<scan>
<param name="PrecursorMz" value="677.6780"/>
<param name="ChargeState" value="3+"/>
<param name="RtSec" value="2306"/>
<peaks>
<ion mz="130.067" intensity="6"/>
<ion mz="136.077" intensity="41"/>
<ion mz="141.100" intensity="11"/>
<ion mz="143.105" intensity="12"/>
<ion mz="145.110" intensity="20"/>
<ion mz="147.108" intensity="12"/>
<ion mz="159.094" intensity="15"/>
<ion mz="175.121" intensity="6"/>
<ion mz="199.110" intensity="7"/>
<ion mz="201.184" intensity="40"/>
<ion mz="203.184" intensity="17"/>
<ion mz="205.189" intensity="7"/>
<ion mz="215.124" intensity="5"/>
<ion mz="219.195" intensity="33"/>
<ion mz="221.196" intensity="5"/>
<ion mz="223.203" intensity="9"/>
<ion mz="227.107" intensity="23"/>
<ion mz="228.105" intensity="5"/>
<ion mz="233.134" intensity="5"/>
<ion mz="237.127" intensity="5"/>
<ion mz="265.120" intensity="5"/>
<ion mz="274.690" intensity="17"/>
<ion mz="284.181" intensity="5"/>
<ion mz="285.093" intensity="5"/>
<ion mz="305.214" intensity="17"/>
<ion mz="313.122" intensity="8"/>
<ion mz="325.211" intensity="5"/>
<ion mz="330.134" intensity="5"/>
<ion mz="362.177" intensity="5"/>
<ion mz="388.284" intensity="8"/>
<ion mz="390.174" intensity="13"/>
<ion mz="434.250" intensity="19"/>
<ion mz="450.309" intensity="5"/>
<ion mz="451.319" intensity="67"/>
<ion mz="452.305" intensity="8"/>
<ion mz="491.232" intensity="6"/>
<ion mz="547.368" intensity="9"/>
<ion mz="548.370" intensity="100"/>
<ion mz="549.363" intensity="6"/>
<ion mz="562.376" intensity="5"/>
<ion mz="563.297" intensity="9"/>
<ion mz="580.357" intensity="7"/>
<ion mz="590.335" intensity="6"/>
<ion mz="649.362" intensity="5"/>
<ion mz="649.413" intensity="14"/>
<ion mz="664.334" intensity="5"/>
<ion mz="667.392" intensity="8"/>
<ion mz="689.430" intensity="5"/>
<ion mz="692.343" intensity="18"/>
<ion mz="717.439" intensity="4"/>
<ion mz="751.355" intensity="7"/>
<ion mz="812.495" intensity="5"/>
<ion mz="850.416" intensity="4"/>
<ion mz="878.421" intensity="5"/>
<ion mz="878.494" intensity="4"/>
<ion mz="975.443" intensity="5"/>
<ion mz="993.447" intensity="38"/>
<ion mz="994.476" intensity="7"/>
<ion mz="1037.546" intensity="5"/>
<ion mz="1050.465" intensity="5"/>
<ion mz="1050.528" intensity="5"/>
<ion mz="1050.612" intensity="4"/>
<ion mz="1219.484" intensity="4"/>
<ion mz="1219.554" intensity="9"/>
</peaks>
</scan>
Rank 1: [+304.2054]-EEEWDPEYTPK[+304.2054]
Certainty: 99%
Mods: an iTRAQ 8-plex tag on the N-terminus and an iTRAQ 8-plex tag on K11; Elemental formula: C78[13C]14H135N19[15N]2O30; Monoisotopic mass: 2030.0094 Da; Error: +1.4 ppm; Bonds covered: 9 of 10; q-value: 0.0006; Residues the ladder does not order: P6-E7
Interpreted peaks: 136.077 imm(Y); 159.094 imm(W); 199.110 int. TP; 265.120 int. YT; 274.690 y2++; 305.214 intact tag; 325.211 y3++; 434.250 b1; 451.319 y1; 548.370 y2; 563.297 b2; 649.413 y3; 664.334 a3; 692.343 b3; 812.495 y4; 878.421 b4; 975.443 b5-H2O; 993.447 b5; 1219.554 b7

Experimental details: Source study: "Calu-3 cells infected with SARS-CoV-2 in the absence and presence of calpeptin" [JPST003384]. The sample derives from Homo sapiens. Recorded for this sample: strain: Calu-3; material: cells. The sample was digested using trypsin. Instrument used: TripleTOF 5600.